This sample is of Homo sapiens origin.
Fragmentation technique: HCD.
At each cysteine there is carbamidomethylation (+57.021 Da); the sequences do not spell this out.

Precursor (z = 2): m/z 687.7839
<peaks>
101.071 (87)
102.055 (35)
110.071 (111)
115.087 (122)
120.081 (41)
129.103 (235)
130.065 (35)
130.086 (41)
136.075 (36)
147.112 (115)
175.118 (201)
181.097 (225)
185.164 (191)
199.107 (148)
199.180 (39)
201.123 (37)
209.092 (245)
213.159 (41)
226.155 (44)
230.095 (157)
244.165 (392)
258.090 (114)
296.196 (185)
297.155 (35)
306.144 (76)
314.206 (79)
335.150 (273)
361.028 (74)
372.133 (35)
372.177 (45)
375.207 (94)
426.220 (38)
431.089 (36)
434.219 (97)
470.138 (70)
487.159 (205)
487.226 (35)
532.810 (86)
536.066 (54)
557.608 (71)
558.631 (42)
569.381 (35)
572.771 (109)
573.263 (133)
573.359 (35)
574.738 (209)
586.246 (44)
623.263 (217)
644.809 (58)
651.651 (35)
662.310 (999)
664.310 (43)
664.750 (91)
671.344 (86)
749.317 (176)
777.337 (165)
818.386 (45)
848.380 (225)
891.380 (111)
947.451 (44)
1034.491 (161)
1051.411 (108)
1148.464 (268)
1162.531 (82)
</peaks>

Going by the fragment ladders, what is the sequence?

A neutral mass of 1373.553 Da follows from the precursor at m/z 687.7839 with charge 2+.

Reading from the C-terminal end, the y series starts at water plus a proton (19.018):
y1 175.118: +156.100 = R
y2 335.150: +160.032 = C(+57.02)
y3 434.219: +99.069 = V
y5 662.310: +228.091 = possibly M + P, or N + N
y6 777.337: +115.027 = D
y7 891.380: +114.043 = N
y8 1051.411: +160.031 = C(+57.02)
y9 1148.464: +97.053 = P
Taking the last y ion from MH+ leaves 226.10 = possibly E + P

From these steps alone: [226.10]PCND[228.091]VCR.

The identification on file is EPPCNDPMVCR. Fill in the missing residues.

EP weighs 226.095, for the gap of 226.10.
PM weighs 228.093, for the gap of 228.091.
Whole peptide: calculated 1373.553 Da, measured 1373.553.

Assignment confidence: very high
Matched peaks:
175.118	y1
335.150	y2
434.219	y3
662.310	y5
777.337	y6
891.380	y7
1051.411	y8
1148.464	y9
574.738	y9^2+
623.263	y10^2+
209.092	b2-18
306.144	b3-18
102.055	a1
199.107	a2
230.095	int. PC-28
258.090	int. PC
372.133	int. PCN
487.159	int. PCND
Looks chimeric with: VIQSVVYCHGGR [z=2] - b2 213.159, y4 426.220, y6 749.317, y7 848.380, y8 947.451